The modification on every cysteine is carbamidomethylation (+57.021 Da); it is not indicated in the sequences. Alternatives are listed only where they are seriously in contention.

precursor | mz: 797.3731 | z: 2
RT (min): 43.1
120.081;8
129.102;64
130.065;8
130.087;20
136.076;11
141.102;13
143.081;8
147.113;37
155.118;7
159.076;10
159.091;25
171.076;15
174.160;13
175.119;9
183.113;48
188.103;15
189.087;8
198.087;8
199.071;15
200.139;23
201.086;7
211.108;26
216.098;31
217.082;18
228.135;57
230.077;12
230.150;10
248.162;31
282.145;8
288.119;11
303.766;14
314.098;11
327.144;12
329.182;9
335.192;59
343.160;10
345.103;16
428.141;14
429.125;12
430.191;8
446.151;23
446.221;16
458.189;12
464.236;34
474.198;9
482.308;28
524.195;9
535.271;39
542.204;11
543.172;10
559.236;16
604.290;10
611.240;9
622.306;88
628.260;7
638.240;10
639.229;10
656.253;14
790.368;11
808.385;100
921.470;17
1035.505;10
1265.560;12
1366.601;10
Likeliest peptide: INTDDNIWSAESTK (very high)
PTMs: none
Chemical formula: C67H104N18O27
Theoretical neutral mass: 1592.7318 Da
Matched intensity: 77%
Backbone bonds with an ion: 11 of 13
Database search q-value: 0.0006
Source protein: Probable cytochrome P450 6d5 (Cyp6d5, Q9VFP1)
Neutral mass: 1592.732 Da
Ion assignments:
120.081;8 = unknown
129.102;64 = y_1-18
130.065;8 = unknown
130.087;20 = y_1-17
136.076;11 = unknown
141.102;13 = unknown
143.081;8 = unknown
147.113;37 = y_1
155.118;7 = unknown
159.076;10 = SA internal
159.091;25 = immonium W
171.076;15 = ST-18 internal
174.160;13 = unknown
175.119;9 = unknown
183.113;48 = unknown
188.103;15 = NT-28 internal
189.087;8 = ST internal
198.087;8 = NT-18 internal
199.071;15 = TD-18 internal
200.139;23 = a_2
201.086;7 = AE internal
211.108;26 = b_2-17
216.098;31 = NT internal
217.082;18 = TD internal
228.135;57 = b_2
230.077;12 = DN internal
230.150;10 = y_2-18
248.162;31 = y_2
282.145;8 = unknown
288.119;11 = SAE internal
303.766;14 = unknown
314.098;11 = unknown
327.144;12 = unknown
329.182;9 = b_3
335.192;59 = y_3
343.160;10 = DNI internal
345.103;16 = DDN internal
428.141;14 = unknown
429.125;12 = unknown
430.191;8 = unknown
446.151;23 = NTDD internal
446.221;16 = y_4-18
458.189;12 = DDNI internal
464.236;34 = y_4
474.198;9 = WSAE internal
482.308;28 = unknown
524.195;9 = unknown
535.271;39 = y_5
542.204;11 = b_5-17
543.172;10 = unknown
559.236;16 = b_5
604.290;10 = y_6-18
611.240;9 = unknown
622.306;88 = y_6
628.260;7 = unknown
638.240;10 = unknown
639.229;10 = unknown
656.253;14 = b_6-17
790.368;11 = y_7-18
808.385;100 = y_7
921.470;17 = y_8
1035.505;10 = y_9
1265.560;12 = y_11
1366.601;10 = y_12

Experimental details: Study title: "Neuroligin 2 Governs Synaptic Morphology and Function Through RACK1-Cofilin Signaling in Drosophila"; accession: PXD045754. organism=Drosophila melanogaster. The study asks how Drosophila Neuroligin 2 (DNlg2) controls F-actin assembly at the neuromuscular junction. Mass spectrometry was used to find DNlg2-interacting proteins. One experiment used GFP-Trap pull-down of EGFP-tagged DNlg2 against a GFP-only control. The other used GST pull-downs of the extracellular and intracellular DNlg2 fragments incubated with adult fly head lysate. Experimental condition: extract: affinity pull-down. The proteins underwent trypsin digestion. Instrument used: Q Exactive. Fragmentation used: HCD.